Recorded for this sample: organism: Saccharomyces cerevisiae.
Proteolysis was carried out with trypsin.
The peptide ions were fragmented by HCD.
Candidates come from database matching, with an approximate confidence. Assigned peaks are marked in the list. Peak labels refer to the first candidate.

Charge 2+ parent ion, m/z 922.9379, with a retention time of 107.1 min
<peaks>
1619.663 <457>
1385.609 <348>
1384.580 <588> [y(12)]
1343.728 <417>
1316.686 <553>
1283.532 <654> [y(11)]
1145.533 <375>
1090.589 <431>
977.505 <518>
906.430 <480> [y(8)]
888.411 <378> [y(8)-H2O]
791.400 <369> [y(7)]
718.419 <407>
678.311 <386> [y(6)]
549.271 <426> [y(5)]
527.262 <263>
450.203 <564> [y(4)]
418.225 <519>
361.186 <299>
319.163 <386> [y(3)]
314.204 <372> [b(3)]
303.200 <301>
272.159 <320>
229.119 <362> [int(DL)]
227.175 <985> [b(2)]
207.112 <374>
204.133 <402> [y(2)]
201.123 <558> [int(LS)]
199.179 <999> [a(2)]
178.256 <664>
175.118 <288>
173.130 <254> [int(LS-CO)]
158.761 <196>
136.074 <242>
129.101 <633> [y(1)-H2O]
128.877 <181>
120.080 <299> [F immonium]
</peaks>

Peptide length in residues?
Number of residues: 16.

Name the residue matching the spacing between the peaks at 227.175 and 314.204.
The observed gap, 87.029, agrees with the residue mass of serine (S), 87.032.

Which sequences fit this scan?
LLSFTDDFDLEVMDGK
Probability: 99%
Not ruled out: none found

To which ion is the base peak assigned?
Peak at m/z 199.179, assigned a(2): the first 2 residues (LL), charge 1+, minus CO.

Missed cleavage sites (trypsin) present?
No missed cleavages.

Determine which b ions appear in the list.
b2 and b3.

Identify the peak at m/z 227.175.
The ion b(2) gives the peak at m/z 227.175; it corresponds to the first 2 residues (LL), charge 1+.